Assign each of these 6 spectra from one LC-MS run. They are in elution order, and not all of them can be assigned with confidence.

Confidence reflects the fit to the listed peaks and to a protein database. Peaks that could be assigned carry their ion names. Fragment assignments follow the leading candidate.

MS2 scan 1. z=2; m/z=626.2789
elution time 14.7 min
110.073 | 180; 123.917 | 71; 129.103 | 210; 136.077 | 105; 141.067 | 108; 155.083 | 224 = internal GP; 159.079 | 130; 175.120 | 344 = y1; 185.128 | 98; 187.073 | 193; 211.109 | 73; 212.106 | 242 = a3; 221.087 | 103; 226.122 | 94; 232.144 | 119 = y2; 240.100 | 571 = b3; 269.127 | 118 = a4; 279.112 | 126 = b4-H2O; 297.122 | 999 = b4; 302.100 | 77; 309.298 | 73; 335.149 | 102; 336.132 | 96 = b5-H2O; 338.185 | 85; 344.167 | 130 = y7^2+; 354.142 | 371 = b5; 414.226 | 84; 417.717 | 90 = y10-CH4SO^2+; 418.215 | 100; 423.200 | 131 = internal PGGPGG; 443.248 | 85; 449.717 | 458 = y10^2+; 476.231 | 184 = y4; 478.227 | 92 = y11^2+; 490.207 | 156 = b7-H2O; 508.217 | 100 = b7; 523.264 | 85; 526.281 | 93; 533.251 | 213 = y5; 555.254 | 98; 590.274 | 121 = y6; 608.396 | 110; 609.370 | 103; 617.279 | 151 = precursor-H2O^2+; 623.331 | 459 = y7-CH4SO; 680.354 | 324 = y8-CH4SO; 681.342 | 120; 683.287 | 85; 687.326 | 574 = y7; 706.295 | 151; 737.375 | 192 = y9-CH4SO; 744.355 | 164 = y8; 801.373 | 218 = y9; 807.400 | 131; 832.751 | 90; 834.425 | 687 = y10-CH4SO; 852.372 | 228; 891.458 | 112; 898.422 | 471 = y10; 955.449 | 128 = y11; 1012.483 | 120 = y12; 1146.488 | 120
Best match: (+27.99)-GGPGGPGGPGGPM(+15.99)GR
Estimated probability: 80%
Not ruled out: (+27.99)-GGPGGPGGPGGP(+15.99)MGR [5%]
Too few site-determining ions to place the modification firmly.

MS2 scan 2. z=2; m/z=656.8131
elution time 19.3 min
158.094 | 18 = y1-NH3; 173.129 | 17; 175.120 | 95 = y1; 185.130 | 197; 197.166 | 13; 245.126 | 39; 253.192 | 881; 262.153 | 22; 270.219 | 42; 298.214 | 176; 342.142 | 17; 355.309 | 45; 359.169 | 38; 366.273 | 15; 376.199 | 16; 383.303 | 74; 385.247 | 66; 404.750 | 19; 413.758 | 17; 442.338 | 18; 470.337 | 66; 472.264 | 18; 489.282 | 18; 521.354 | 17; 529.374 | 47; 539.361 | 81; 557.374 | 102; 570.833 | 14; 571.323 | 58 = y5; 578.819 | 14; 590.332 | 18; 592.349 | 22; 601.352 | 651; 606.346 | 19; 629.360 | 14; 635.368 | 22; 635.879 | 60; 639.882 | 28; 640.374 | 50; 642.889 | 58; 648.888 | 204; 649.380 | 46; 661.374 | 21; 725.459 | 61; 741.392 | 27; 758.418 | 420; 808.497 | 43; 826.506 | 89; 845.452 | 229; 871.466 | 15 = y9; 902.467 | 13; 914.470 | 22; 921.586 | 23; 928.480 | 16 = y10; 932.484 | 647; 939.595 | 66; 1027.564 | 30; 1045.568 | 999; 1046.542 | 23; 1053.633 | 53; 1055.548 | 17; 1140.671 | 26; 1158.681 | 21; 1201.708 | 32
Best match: (+27.99)-QGGGGGGGSVPGIER
Estimated probability: 35%

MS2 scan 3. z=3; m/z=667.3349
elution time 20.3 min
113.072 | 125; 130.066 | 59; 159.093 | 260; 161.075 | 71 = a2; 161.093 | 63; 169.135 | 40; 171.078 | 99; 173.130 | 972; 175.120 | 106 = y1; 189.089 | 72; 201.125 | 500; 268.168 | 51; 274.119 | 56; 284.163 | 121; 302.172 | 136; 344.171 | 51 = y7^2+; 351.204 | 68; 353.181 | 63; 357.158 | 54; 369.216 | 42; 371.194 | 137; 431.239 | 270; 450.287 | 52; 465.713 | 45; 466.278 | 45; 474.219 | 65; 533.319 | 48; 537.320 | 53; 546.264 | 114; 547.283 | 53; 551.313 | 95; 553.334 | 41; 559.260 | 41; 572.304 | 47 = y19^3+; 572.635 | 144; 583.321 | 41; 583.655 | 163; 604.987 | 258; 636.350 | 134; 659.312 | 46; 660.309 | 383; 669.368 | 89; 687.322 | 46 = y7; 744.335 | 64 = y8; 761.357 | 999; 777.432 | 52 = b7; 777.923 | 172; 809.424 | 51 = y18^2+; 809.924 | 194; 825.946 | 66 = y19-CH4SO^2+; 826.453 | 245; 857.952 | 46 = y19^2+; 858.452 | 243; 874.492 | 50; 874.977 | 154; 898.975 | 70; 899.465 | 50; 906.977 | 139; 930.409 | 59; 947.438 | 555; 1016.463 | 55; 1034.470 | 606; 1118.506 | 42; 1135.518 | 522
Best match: GMPPPLR(+28.03)GGPGGPGGPGGPM(+15.99)GR
Estimated probability: 15%
Not ruled out: GMPPPLR(+28.03)GGPGGPGGP(+15.99)GGPMGR [15%]
Too few site-determining ions to place the modification firmly.

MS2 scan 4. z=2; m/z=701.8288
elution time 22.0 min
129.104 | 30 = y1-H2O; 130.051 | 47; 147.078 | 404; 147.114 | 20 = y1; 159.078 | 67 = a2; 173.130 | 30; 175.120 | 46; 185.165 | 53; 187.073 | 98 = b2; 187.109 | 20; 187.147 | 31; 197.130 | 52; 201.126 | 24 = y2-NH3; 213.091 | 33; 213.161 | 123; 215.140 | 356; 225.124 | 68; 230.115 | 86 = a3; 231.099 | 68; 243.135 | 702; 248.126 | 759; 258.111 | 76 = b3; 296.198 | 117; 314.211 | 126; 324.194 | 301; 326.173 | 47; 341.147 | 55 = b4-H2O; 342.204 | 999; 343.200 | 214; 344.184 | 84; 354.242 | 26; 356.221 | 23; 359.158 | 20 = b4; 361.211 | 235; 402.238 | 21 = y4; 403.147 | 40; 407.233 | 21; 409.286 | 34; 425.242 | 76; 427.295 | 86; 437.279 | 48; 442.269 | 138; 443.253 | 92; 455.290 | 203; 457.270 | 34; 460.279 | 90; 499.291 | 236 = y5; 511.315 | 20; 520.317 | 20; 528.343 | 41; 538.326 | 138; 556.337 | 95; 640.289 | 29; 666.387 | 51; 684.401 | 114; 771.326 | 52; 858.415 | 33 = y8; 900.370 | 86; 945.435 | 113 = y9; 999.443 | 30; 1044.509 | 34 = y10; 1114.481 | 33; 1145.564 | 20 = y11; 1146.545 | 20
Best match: GEATVSFD(-18.01)DPPSAK
Estimated probability: 20%
Not ruled out: GEATVSFDD(-18.01)PPSAK [15%]
Too few site-determining ions to place the modification firmly.

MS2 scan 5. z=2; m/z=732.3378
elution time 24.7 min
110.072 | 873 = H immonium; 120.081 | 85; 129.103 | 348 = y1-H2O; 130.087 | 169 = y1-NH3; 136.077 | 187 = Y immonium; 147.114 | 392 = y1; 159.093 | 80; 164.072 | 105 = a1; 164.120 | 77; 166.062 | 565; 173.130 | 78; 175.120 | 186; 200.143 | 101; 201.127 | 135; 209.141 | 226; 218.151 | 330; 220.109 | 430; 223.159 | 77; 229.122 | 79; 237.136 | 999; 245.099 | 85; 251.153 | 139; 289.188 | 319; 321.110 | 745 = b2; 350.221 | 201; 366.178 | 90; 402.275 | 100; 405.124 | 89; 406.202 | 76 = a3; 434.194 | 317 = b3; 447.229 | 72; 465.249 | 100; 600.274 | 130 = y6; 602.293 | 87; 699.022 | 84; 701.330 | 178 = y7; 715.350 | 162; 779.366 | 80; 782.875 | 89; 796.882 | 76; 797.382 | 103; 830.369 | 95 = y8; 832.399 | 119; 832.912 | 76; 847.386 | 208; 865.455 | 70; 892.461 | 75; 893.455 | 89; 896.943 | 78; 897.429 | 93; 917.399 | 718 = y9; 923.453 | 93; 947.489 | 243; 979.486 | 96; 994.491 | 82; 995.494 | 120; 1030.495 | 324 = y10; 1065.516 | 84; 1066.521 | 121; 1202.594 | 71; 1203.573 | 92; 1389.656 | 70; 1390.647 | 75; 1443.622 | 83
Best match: (+27.99)-YELISETGGSHDK
Estimated probability: 85%
Modifications: formylation on the N-terminus; Monoisotopic mass: 1462.6576 Da; Intensity explained: 39%; Bonds covered: 7 of 12

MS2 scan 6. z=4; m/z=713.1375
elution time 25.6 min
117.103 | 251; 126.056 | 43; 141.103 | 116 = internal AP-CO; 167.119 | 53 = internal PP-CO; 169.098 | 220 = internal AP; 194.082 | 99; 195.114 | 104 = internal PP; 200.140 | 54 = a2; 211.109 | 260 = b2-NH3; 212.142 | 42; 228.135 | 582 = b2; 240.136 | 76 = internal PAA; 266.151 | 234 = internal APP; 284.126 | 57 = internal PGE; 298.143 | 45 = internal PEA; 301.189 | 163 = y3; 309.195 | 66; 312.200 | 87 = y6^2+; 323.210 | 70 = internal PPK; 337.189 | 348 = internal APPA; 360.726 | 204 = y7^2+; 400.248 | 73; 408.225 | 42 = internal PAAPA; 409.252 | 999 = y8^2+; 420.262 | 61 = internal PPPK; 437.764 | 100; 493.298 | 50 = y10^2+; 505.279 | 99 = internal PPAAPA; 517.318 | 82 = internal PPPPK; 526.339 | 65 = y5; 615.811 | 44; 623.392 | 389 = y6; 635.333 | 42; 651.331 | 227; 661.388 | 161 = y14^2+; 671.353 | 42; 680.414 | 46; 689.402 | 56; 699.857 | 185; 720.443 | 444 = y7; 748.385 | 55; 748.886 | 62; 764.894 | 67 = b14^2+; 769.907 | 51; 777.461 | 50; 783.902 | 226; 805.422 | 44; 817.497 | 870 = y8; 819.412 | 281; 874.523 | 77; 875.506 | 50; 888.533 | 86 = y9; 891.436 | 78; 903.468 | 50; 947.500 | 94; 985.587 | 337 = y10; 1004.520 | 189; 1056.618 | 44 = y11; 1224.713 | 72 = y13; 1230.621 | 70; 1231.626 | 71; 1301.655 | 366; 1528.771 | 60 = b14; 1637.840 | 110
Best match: VQPGENSVLH(+57.02)LPEAPPAAPAPPPPKPGK
Estimated probability: 15%
Not ruled out: VQPGENSVLHLPE(+57.02)APPAAPAPPPPKPGK [10%]; VQPGE(+57.02)NSVLHLPEAPPAAPAPPPPKPGK [10%]
Too few site-determining ions to place the modification firmly.

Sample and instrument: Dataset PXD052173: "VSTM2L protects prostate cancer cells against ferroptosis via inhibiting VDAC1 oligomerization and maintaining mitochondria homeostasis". The origin of the sample is Homo sapiens. Experimental condition: strain: LNCaP; material: cells; health: prostate cancer; genotype: overexpression of Flag-VDAC1; treatment: anti-Flag pull-down of VDAC1; extract: anti-Flag immunoprecipitate, gel bands. The digesting enzyme was trypsin. MS/MS on Q Exactive HF, fragmentation by HCD.